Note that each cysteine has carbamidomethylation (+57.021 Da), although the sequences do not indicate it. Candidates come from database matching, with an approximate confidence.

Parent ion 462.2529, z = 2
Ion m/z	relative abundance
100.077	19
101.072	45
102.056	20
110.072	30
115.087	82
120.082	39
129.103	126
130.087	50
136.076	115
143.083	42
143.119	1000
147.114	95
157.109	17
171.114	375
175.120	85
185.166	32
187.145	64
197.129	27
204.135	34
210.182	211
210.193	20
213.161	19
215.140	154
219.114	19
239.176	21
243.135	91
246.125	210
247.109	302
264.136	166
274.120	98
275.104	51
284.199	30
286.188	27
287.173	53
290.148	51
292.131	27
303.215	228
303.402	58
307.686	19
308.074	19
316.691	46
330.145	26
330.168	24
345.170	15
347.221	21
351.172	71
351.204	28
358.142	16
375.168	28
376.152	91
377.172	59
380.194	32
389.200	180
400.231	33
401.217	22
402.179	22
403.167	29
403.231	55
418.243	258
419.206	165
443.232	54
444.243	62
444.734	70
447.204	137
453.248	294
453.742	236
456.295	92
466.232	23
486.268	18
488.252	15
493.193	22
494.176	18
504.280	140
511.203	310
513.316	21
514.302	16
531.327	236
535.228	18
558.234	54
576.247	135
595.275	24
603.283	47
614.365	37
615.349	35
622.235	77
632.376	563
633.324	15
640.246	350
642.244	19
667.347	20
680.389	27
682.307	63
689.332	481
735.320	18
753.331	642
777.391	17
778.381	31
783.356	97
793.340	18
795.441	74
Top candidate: QYTLDRK
Assignment confidence: very strong, 99%
Next best: nothing close
Modifications: none | Molecular formula: C40H66N12O13 | Calculated monoisotopic mass: 922.4872 Da | Error: +4.3 ppm | Backbone bonds with an ion: 6 of 6 | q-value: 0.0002 | From protein: glutaryl-CoA dehydrogenase (ETF) (152078_at, Q9VMC6) | Protein positions: 297-303 | Species: Drosophila melanogaster | Observed mass: 922.491 Da
Peaks accounted for: 147.11: y1 | 303.22: y2 | 418.24: y3 | 531.33: y4 | 632.38: y5 | 316.69: y5^2 | 795.44: y6 | 292.13: b2 | 777.39: b6 | 389.20: b6^2 | 129.10: y1-H2O | 130.09: y1-NH3 | 286.19: y2-NH3 | 400.23: y3-H2O | 401.22: y3-NH3 | 513.32: y4-H2O | 514.30: y4-NH3 | 614.37: y5-H2O | 615.35: y5-NH3 | 307.69: y5-H2O^2 | 274.12: b2-H2O | 275.10: b2-NH3 | 375.17: b3-H2O | 376.15: b3-NH3 | 488.25: b4-H2O | 603.28: b5-H2O | 380.19: b6-H2O^2 | 101.07: a1 | 264.14: a2 | 453.25: precursor-H2O^2 | 453.74: precursor-NH3^2 | 330.17: internal TLD | 486.27: internal TLDR | 136.08: imm. Y
Probably co-isolated: AVLECM(ox)GK/2 at m/z 462.22, with 171.11: b2 | 204.14: y2 | 284.20: b3 | 351.17: y3 | 511.20: y4 | 640.25: y5 | 753.33: y6

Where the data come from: The sample material stems from Drosophila melanogaster. Proteolysis was carried out with trypsin. Dissociation method: HCD.